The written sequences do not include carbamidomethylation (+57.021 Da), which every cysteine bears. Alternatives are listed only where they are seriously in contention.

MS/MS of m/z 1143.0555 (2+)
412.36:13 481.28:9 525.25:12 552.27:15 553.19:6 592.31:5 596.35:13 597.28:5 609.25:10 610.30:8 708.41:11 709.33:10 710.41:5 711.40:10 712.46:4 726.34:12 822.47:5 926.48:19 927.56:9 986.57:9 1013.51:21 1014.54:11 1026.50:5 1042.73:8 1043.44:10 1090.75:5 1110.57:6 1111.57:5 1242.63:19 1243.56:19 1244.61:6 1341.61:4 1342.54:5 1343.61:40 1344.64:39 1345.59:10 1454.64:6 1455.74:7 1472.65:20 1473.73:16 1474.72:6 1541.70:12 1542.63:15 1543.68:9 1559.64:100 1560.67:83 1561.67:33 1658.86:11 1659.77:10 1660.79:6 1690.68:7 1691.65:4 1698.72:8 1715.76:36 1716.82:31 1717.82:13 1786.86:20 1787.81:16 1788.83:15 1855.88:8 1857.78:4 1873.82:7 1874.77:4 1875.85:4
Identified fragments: 1559.64 = y15; 1560.67 = y15 isotope; 1343.61 = y13; 1344.64 = y13 isotope; 1715.76 = y17; 1716.82 = y17 isotope; 1013.51 = y10; 1472.65 = y14; 1786.86 = y18; 1242.63 = y12; 926.48 = y9; 1473.73 = y14 isotope; 1787.81 = y18 isotope; 1542.63 = y15-NH3; 552.27 = b6-H2O; 596.35 = y6; 412.36 = y4; 1541.70 = y15-H2O; 525.25 = y5; 726.34 = b8; 1658.86 = y16; 708.41 = b8-H2O; 1014.54 = y10 isotope; 711.40 = y7; 1043.44 = b11; 609.25 = b7-H2O; 1659.77 = y16 isotope; 927.56 = y9 isotope; 481.28 = b5-H2O; 1543.68 = y15-NH3 isotope; 986.57 = y20^2+; 1855.88 = b19-H2O; 1698.72 = y17-NH3; 1455.74 = y14-NH3; 1873.82 = b19; 1110.57 = y11-NH3; 1454.64 = y14-H2O; 822.47 = y8-NH3; 1026.50 = b11-NH3; 1111.57 = y11-NH3 isotope; 597.28 = y6 isotope; 1342.54 = b14-NH3; 1874.77 = b19 isotope; 1341.61 = b14-H2O; 712.46 = y7 isotope
Leading candidate: EALGQAGVSETDNSSQDALGLSK[Label:13C(6)15N(2)] [very high, 99%]
Modifications: a heavy SILAC label on K23; Molecular formula: C86[13C]6H153N25[15N]2O40; Calculated mass: 2284.0910 Da; Error: +2.4 ppm; Bonds covered: 14 of 22; Organism: Homo sapiens; Precursor neutral mass: 2284.096 Da; Stretches of unproven order: E1-L3, G4-Q5, D12-N13, S15-Q16, G20-K23

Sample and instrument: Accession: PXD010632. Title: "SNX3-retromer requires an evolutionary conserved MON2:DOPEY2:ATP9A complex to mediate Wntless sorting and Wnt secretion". Taxonomy: Homo sapiens. The sample: strain: RPE-1; material: cell lysate; extract: GFP nanotrap immunoprecipitation; silac channels: GFP (light), GFP-SNX3 (medium), GFP-SNX12 (heavy). Enzyme used for proteolysis: trypsin. These are CID spectra acquired on LTQ Orbitrap Velos. Low-resolution MS/MS; allow 0.5 m/z on fragment masses.